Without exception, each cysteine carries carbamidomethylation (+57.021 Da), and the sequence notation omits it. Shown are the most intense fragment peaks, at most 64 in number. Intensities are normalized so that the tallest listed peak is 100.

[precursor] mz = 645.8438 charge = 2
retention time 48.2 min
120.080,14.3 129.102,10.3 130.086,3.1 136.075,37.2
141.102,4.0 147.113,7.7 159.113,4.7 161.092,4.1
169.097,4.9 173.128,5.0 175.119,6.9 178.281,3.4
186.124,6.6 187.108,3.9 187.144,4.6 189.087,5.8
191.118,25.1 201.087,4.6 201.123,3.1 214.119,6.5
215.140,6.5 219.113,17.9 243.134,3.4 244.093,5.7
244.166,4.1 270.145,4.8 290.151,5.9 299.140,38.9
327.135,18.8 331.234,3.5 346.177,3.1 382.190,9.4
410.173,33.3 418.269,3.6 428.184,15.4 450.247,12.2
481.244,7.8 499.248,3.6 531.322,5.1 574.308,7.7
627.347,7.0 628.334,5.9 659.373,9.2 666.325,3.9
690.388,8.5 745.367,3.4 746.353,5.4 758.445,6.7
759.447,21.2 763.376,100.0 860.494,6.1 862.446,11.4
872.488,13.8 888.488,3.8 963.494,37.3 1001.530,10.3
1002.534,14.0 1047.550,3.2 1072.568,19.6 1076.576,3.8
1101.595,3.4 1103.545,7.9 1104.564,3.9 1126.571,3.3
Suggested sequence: AFAENVQAELAK, confident, 99%
Mods: none | Formula: C57H91N15O19 | Calculated monoisotopic mass: 1289.6616 Da | Intensity explained: 23% | Cleavages seen: 8 of 11 | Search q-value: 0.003 | Neutral mass: 1289.673 Da
Annotation: 120.080: imm F, 129.102: y1-18, 130.086: y1-17, 147.113: y1, 191.118: a2, 201.123: y2-17, 219.113: b2, 290.151: b3, 331.234: y3, 531.322: y5, 659.373: y6, 758.445: y7, 872.488: y8, 1001.530: y9, 1072.568: y10, 1126.571: b11-18

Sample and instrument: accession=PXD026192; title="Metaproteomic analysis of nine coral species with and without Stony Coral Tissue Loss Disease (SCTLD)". Experimental condition: organism: Diploria labyrinthiformis; material: coral nubbin (tissue with skeleton). Protein digestion was performed with trypsin. The mass spectrometer used for acquisition was Orbitrap Fusion Lumos.